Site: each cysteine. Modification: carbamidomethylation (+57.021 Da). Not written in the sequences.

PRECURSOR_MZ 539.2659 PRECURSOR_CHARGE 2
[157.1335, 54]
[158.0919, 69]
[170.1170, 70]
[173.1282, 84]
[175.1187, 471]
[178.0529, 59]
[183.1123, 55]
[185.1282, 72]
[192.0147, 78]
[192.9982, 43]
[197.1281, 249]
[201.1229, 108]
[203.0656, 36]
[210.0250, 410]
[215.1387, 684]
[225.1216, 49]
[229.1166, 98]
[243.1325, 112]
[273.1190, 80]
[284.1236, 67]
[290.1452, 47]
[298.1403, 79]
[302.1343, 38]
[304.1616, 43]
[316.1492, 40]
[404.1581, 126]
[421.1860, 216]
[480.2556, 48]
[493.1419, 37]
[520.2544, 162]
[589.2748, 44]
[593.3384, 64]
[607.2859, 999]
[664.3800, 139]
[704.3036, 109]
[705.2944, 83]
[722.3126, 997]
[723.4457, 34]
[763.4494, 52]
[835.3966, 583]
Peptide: EIIDSVMDR
Certainty: confident
PTMs: none | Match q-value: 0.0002
Peaks accounted for:
175.1187	y1
290.1452	y2
421.1860	y3
520.2544	y4
607.2859	y5
722.3126	y6
835.3966	y7
243.1325	b2
158.0919	y1-NH3
273.1190	y2-NH3
404.1581	y3-NH3
589.2748	y5-H2O
704.3036	y6-H2O
225.1216	b2-H2O
215.1387	a2
201.1229	int(ID-CO)
203.0656	int(DS)
229.1166	int(ID)
284.1236	int(DSV-H2O)
298.1403	int(IDS-H2O)
302.1343	int(DSV)
316.1492	int(IDS)

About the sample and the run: Sample details: organism: Carassius carassius. The peptides result from digestion with trypsin. Recorded on Q Exactive.